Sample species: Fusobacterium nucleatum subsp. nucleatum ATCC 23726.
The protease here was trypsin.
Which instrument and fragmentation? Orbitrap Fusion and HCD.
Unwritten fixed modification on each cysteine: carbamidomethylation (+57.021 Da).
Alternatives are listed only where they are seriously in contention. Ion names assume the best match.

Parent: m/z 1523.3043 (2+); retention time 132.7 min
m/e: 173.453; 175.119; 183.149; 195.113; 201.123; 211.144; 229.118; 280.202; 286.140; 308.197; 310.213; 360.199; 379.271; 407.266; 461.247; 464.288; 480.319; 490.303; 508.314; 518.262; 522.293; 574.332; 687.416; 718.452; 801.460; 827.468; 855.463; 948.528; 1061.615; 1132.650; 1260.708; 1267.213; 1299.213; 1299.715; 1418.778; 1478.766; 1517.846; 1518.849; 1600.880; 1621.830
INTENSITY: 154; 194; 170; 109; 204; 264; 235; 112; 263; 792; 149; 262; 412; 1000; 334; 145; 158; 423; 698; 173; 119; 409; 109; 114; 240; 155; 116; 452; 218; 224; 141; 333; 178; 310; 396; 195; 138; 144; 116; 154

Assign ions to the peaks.
y1 at 175.119, a2 at 201.123, b2 at 229.118, b3 at 286.140, internal PPL at 308.197, internal PLV at 310.213, y3 at 360.199, internal PPLV at 407.266, y4 at 461.247, internal PPLVT at 508.314, y5 at 574.332, y6 at 687.416, y7 at 801.460, a8 at 827.468, b8 at 855.463, y8 at 948.528, y9 at 1061.615, y10 at 1132.650, y11 at 1260.708, y24-CH4SO++ at 1267.213, y24++ at 1299.213, y24++ 13C at 1299.715, y13 at 1418.778, y14 at 1517.846, y14 13C at 1518.849, y15-CH4SO at 1600.880

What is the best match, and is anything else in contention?
DLGYPPLVTPLSQM(ox)VGTQAIFNILTGQR [0.99]

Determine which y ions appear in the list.
y1, y3, y4, y5, y6, y7, y8, y9, y10, y11, y13, y14 and y24.